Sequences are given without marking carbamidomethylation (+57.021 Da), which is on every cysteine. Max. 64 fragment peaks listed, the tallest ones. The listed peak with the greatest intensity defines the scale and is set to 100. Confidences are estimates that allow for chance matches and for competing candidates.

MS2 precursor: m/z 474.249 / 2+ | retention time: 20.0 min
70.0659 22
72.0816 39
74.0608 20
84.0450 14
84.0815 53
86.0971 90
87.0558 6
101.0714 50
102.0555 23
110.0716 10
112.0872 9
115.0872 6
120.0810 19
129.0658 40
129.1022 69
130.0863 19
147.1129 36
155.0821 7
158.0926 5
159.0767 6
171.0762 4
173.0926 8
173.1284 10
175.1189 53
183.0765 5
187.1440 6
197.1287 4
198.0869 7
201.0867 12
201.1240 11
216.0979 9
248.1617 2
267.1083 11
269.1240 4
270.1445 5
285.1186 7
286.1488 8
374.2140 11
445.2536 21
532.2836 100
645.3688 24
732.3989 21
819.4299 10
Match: GASSLSAAQR
Posterior probability: 99%
Modifications: none
Elemental formula: C37H66N14O15
Monoisotopic mass: 946.4832 Da
Cleavages seen: 7 of 9
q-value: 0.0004
Measured neutral mass: 946.483 Da
Labelled peaks: 84.0450: immonium Q-NH3 | 86.0971: immonium L/I | 101.0714: a2+ | 112.0872: immonium R-NH3 | 129.0658: b2+ | 158.0926: y1-NH3+ | 159.0767: internal AS | 173.1284: internal SL-CO | 175.1189: y1+ | 198.0869: b3-H2O+ | 201.1240: internal SL | 216.0979: b3+ | 285.1186: b4-H2O+ | 286.1488: y2-NH3+ | 374.2140: y3+ | 445.2536: y4+ | 532.2836: y5+ | 645.3688: y6+ | 732.3989: y7+ | 819.4299: y8+

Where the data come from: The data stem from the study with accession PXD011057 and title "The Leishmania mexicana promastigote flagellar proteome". The origin of the sample is Leishmania mexicana MHOM/GT/2001/U1103. The study defines the protein composition of the Leishmania mexicana promastigote flagellum. Promastigotes were deflagellated by calcium shock and mechanical shearing; isolated flagella and deflagellated cell bodies were each split into detergent-soluble and detergent-insoluble fractions, and the four fractions were compared by label-free spectral index quantitation (SINQ) to find proteins enriched in each. Proteolysis was carried out with trypsin. MS instrument: Q Exactive.